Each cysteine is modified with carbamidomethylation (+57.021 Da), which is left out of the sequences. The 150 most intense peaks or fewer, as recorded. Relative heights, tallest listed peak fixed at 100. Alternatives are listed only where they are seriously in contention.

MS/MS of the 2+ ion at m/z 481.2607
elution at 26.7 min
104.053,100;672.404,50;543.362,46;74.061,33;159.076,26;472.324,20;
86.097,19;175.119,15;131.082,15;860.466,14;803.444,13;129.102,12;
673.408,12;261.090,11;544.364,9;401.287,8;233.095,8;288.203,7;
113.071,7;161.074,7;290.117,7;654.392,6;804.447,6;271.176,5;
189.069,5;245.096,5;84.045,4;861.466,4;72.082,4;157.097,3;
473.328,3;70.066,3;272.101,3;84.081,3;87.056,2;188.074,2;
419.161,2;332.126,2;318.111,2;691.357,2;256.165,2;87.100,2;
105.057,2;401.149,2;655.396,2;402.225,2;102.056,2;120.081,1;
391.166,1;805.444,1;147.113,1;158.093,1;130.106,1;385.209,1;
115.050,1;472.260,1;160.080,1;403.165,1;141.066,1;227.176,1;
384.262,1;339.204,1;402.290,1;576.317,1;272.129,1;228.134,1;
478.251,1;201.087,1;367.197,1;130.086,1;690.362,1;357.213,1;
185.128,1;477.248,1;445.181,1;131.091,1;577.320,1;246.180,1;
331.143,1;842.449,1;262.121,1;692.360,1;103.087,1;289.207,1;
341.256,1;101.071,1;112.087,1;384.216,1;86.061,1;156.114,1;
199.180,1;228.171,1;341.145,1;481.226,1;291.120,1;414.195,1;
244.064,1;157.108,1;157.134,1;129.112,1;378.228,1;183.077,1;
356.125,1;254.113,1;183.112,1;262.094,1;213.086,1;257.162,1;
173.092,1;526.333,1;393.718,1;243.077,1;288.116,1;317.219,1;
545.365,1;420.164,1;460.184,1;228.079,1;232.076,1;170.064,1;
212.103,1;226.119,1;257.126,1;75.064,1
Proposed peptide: TGMEAAIIR - very high, 99%
Modified residues: none | Mass error: +0.6 ppm | Cleavages seen: 8 of 8 | Source protein: MotA/TolQ/ExbB proton channel family protein (MXAN_6483, Q1CYB8) | Protein's organism: Myxococcus xanthus | Neutral mass: 960.507 Da | Order not shown by the fragments: none
Assigned peaks: a1 74.06 | a1 isotope 75.06 | imm. E-H2O 84.05 | imm. L/I 86.10 | imm. L/I isotope 87.10 | imm. E 102.06 | imm. M 104.05 | imm. M isotope 105.06 | imm. R-NH3 112.09 | imm. R 129.11 | a2 131.08 | b2-H2O 141.07 | y1-H2O 157.11 | internal AI-CO 157.13 | y1-NH3 158.09 | b2 159.08 | b2 isotope 160.08 | internal GM-CO 161.07 | internal EA-CO 173.09 | y1 175.12 | internal EA-H2O 183.08 | internal AI 185.13 | internal GM 189.07 | internal II-CO 199.18 | internal EA 201.09 | internal II 227.18 | internal ME-CO 233.10 | internal AAI 256.17 | internal ME 261.09 | internal ME isotope 262.09 | a3 262.12 | y2-NH3 271.18 | y2 288.20 | y2 isotope 289.21 | b3 290.12 | b3 isotope 291.12 | internal GME 318.11 | internal MEA 332.13 | y3-NH3 384.26 | internal EAAI 385.21 | a4 391.17 | b4-H2O 401.15 | y3 401.29 | y7++ 402.23 | y3 isotope 402.29 | internal MEAA 403.17 | b4 419.16 | b4 isotope 420.16 | prec-H2O++ 472.26 | y4 472.32 | y4 isotope 473.33 | y5-NH3 526.33 | y5 543.36 | y5 isotope 544.36 | y5 2nd isotope 545.37 | y6-H2O 654.39 | y6-H2O isotope 655.40 | y6 672.40 | y6 isotope 673.41 | y7 803.44 | y7 isotope 804.45 | y7 2nd isotope 805.44 | y8-H2O 842.45 | y8 860.47 | y8 isotope 861.47

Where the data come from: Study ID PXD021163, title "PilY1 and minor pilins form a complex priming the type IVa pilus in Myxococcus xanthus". The sample analysed here came from Myxococcus xanthus DK 1622. Conditions of this sample: strain: DK1622 derivative. Cleavage enzyme: trypsin. Instrument of acquisition: Q Exactive.